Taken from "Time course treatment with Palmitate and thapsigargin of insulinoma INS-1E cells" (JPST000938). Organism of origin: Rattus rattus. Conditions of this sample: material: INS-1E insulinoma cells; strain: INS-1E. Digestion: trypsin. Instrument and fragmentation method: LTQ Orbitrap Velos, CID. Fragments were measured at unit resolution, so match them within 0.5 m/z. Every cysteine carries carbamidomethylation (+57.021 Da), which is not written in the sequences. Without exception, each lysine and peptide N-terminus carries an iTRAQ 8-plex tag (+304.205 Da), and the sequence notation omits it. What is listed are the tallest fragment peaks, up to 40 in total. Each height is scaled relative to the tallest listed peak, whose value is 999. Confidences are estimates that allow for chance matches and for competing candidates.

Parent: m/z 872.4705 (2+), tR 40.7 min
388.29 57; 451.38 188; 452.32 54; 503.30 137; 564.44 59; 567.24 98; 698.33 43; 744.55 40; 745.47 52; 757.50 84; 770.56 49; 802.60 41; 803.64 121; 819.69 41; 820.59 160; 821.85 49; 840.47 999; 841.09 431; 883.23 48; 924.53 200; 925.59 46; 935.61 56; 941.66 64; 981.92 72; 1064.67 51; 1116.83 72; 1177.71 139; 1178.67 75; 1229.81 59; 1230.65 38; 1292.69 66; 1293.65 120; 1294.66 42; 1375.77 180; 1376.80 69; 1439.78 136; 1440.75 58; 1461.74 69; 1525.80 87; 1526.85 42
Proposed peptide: M(ox)DLEDQQIK
Confidence: 0.99
Precursor mass error: -4.0 ppm
Matched intensity: 31%
From protein: Transcription elongation factor SPT5 (Supt5h, A0A8I5ZR84)
Position in protein: 1142-1150
Peak labels: 451.38 (y1); 452.32 (b1); 564.44 (y2); 567.24 (b2); 802.60 (y4-H2O); 820.59 (y4); 924.53 (b5); 925.59 (b5 iso1); 935.61 (y5); 1064.67 (y6); 1177.71 (y7); 1178.67 (y7 iso1); 1292.69 (y8); 1293.65 (b8); 1294.66 (b8 iso1)